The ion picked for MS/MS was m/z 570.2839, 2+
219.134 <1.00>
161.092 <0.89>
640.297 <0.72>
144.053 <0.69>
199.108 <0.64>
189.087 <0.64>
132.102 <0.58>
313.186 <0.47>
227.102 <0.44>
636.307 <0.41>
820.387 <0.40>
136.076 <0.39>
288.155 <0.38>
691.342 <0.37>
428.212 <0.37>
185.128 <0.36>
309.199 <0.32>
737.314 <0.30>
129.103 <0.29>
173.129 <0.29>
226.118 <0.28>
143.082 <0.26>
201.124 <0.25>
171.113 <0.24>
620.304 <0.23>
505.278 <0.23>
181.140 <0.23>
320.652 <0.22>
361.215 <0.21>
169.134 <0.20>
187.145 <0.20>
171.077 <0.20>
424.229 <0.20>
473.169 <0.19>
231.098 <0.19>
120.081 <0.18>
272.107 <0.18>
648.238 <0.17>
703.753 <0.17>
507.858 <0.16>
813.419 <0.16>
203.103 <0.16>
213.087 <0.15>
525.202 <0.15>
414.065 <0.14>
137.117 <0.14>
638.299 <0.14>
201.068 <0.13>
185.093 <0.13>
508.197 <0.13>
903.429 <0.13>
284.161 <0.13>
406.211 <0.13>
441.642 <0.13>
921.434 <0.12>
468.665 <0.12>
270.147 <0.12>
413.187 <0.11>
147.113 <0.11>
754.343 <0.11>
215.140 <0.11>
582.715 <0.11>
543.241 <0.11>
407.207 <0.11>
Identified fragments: y1 = 132.102, y2 = 219.134, b2 = 406.211, b3 = 505.278, b4 = 620.304, b5 = 691.342, b6 = 820.387, b7 = 921.434, y2-H2O = 201.124, b7-H2O = 903.429, immonium Y = 136.076
Matches:
* K[GG]YVDAETSL [99%]
Elemental formula: C49H78N12O19
Bonds covered: 7 of 8
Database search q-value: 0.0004
From protein: Sodium bicarbonate cotransporter 3 (SLC4A7, Q9Y6M7)
Organism: Homo sapiens
Precursor neutral mass: 1138.553 Da

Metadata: Sample source (organism): Homo sapiens. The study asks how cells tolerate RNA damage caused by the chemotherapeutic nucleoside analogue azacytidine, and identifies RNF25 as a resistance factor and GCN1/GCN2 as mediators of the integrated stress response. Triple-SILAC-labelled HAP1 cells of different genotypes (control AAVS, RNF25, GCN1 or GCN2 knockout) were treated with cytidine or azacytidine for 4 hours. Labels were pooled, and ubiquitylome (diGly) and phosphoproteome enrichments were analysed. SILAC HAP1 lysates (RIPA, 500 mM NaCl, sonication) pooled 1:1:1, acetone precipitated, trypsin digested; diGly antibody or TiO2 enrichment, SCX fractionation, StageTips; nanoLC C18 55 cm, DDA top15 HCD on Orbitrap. Recorded for this sample: strain: HAP1; material: cells; dose: 5 µM; time: 4 hours; extract: diGly (ubiquitin remnant) peptide enrichment. Cleaved with trypsin. Instrument used: Q Exactive Plus. Fragmentation used: HCD.